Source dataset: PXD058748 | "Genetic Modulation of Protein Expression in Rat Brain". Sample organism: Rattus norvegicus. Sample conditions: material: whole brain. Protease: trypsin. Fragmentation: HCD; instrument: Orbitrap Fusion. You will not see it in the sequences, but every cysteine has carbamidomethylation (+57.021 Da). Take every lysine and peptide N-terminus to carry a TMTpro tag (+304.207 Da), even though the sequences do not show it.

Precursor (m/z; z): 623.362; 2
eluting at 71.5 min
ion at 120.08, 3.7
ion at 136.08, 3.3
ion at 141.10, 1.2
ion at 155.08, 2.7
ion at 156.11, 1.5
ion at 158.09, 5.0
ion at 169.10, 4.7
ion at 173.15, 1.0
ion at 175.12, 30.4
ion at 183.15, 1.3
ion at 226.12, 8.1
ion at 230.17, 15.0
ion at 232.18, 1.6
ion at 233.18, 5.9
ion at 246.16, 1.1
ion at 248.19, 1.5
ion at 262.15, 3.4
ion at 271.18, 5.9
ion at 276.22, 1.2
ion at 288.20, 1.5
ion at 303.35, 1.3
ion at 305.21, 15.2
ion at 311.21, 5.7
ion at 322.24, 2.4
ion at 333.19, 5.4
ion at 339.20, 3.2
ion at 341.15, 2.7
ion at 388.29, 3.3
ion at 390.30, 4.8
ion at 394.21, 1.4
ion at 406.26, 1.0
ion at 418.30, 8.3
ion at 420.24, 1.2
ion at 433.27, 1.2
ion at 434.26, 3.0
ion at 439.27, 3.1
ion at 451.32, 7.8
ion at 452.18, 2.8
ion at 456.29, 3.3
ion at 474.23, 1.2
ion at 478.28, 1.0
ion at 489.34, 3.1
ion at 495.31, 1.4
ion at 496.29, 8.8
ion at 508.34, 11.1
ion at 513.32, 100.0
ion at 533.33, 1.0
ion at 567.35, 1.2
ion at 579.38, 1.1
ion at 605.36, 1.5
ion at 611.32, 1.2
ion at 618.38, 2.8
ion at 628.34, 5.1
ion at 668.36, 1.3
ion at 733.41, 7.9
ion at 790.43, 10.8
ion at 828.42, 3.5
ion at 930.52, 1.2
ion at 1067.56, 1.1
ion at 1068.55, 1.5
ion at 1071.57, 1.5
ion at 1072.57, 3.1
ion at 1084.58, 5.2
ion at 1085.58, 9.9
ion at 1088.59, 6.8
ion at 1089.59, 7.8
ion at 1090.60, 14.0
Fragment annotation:
| m/z | ion |
|---|---|
| 175.12 | y1 |
| 288.20 | y2 |
| 456.29 | y4 |
| 513.32 | y5 |
| 628.34 | y6 |
| 828.42 | y8 |
| 418.30 | b1 |
| 489.34 | b2 |
| 618.38 | b3 |
| 733.41 | b4 |
| 790.43 | b5 |
| 158.09 | y1-NH3 |
| 271.18 | y2-NH3 |
| 439.27 | y4-NH3 |
| 496.29 | y5-NH3 |
| 611.32 | y6-NH3 |
| 390.30 | a1 |
| 141.10 | PA-CO internal |
| 155.08 | GP internal |
| 169.10 | PA internal |
| 226.12 | GPA internal |
| 339.20 | GPAI internal |
| 341.15 | DGPA internal |
| 305.21 | cleaved tag |
Sequence: LAEDGPAIR
Match probability: 0.99
Modified residues: only the fixed ones
Calculated mass: 1244.7049 Da
Cleavages seen: 7 of 8
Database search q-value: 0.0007
Source protein: Membrane-associated guanylate kinase, WW and PDZ domain-containing protein 2 (Magi2, O88382)
Position in protein: 1170-1178
Species: Rattus norvegicus
Observed mass: 1244.709 Da
Order not fixed by the main ion series: P6-A7